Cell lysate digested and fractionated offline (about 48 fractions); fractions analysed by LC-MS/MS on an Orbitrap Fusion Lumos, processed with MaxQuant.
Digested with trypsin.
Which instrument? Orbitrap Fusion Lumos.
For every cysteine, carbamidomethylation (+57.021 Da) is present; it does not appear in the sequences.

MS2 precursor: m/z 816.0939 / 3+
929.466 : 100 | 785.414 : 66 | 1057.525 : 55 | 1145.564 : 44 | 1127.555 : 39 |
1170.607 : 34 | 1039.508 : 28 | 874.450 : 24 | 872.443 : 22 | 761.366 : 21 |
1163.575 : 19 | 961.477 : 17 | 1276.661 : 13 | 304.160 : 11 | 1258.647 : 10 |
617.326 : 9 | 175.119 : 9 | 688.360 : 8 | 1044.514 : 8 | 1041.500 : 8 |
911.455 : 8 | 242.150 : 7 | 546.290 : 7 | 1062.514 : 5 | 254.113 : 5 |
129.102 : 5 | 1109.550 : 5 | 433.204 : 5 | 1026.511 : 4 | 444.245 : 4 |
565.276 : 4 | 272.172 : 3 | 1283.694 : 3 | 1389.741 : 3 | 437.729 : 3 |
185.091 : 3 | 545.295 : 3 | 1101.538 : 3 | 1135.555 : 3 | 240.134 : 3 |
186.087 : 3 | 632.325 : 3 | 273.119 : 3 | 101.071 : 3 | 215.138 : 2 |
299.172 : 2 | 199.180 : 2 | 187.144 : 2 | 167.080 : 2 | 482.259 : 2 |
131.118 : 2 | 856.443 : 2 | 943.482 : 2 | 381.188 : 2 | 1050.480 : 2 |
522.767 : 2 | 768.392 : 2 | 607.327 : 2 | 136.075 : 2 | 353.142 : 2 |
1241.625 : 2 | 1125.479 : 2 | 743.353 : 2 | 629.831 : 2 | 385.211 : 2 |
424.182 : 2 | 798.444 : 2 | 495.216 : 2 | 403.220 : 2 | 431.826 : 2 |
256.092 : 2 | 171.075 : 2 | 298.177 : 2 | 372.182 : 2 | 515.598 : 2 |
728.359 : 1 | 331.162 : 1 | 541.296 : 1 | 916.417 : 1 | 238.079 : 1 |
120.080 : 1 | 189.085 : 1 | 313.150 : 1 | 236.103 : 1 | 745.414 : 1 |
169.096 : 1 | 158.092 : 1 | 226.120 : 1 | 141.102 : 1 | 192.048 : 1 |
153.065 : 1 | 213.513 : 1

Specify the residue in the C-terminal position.
Arginine, symbol R.

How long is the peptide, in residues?
Its length is 23 residues.

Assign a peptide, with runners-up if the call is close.
KSDITSELSTTIIQGSPAALEER - very strong, 99%

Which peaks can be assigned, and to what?
mz,ion
101.071,immonium Q
141.102,internal-PA-28
158.092,y(1)-17
167.080,internal-SP-18
169.096,internal-PA
171.075,internal-TS-18
175.119,y(1)
185.091,internal-SP
186.087,internal-QG
187.144,internal-IT-28
189.085,internal-TS
215.138,internal-IT
240.134,internal-PAA
242.150,internal-IQ
273.119,internal-QGS
299.172,internal-IQG
304.160,y(2)
313.150,b(3)-18
331.162,b(3)
372.182,b(7)-18(2+)
381.188,b(7)(2+)
385.211,internal-AALE
403.220,internal-LSTT
433.204,y(3)
437.729,b(8)(2+)
444.245,b(4)
482.259,internal-PAALE
522.767,b(10)-18(2+)
545.295,b(5)
546.290,y(4)
617.326,y(5)
629.831,b(12)-18(2+)
632.325,b(6)
688.360,y(6)
743.353,b(7)-18
761.366,b(7)
768.392,y(7)-17
785.414,y(7)
856.443,b(8)-18
872.443,y(8)
874.450,b(8)
911.455,y(9)-18
929.466,y(9)
943.482,b(9)-18
961.477,b(9)
1039.508,y(10)-18
1044.514,b(10)-18
1057.525,y(10)
1145.564,b(11)-18
1163.575,b(11)
1170.607,y(11)
1258.647,b(12)-18
1276.661,b(12)
1283.694,y(12)
1389.741,b(13)

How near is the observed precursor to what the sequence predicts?
Theoretical m/z = 816.0939, thus error = 0.0 ppm.